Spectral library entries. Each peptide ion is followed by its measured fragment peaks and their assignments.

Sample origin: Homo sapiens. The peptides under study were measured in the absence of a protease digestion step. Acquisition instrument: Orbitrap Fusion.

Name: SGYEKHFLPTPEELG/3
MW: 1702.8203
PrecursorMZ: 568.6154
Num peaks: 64
102.054 113 immonium E
120.081 39 immonium F
129.102 38
136.076 128 immonium Y
171.112 37 y2-H2O
173.472 179
181.097 30 internal PT-H2O
189.123 220 y2
197.128 29
199.108 138 internal PT
225.123 30
227.103 220 internal PE
231.124 17
259.092 58 internal EE
308.125 31 b3
310.079 17
310.317 16
320.078 17
328.151 25 internal TPE
338.133 59 internal PEE-H2O
356.145 507 internal PEE
425.203 61 b7++
437.168 18 b4
473.721 29
481.738 36 b8++
516.268 20
525.626 18
533.509 19
554.246 82 internal PTPEE
594.787 41
602.770 42
607.307 25
620.311 30 b11-H2O++
629.320 27 b11++
645.314 37 y6
677.548 25
679.837 25
684.309 178 b6-H2O
684.832 55 b12-H2O++
702.314 28 b6
724.410 21
744.363 79
849.392 237 b7
934.471 42
944.456 42 b8-H2O
962.472 977 b8
1011.539 42
1011.683 27
1018.507 29
1046.501 28
1047.489 176
1059.527 42 b9
1079.549 41
1080.857 26
1117.547 28
1132.579 113 a10
1142.558 616 b10-H2O
1160.571 999 b10
1188.563 42
1317.609 189
1386.668 639 b12
1402.751 88
1497.705 94 b13-H2O
1515.711 636 b13
Probability: 99%

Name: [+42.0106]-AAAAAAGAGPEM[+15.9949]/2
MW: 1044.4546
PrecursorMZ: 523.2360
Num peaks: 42
100.811 35
101.018 39
103.754 35
104.086 30
114.055 37 b1
115.635 34
125.337 40
129.151 37
134.753 36
135.131 36
155.082 44 internal GP
166.053 198 y1
169.096 56
169.675 45
173.468 288
173.477 635
179.887 49
185.092 571 b2
192.171 50
218.530 65
227.103 112 internal PE
235.759 64
248.510 58
256.129 999 b3
273.180 52
278.580 63
284.123 102 internal GPE
298.371 65
302.061 72
315.130 77
327.166 784 b4
392.149 596 y3
398.203 660 b5
449.169 799 y4
469.241 91 b6
520.207 137 y5
577.228 365 y6
601.111 98
632.986 114
633.328 93
648.265 283 y7
701.591 104
Probability: 99%

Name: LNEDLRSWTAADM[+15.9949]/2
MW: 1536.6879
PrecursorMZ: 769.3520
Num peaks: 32
113.477 67
116.965 63
117.817 79
126.149 79
130.373 70
132.319 86
166.053 930 y1
173.473 999
173.617 105
195.834 106
217.082 236 y2-CH4SO
221.932 101
228.134 146 b2
263.069 166 y2-H2O
281.080 870 y2
302.622 166
315.129 112
334.106 154 y3-H2O
352.116 151 y3
464.496 132
514.096 146
543.999 166
901.463 228
953.417 287 y8
1014.502 296 b8
1066.498 197 y9
1115.548 482 b9
1158.596 218 a10
1186.592 543 b10
1229.620 506 a11
1257.626 795 b11
1372.646 655 b12
Probability: 99%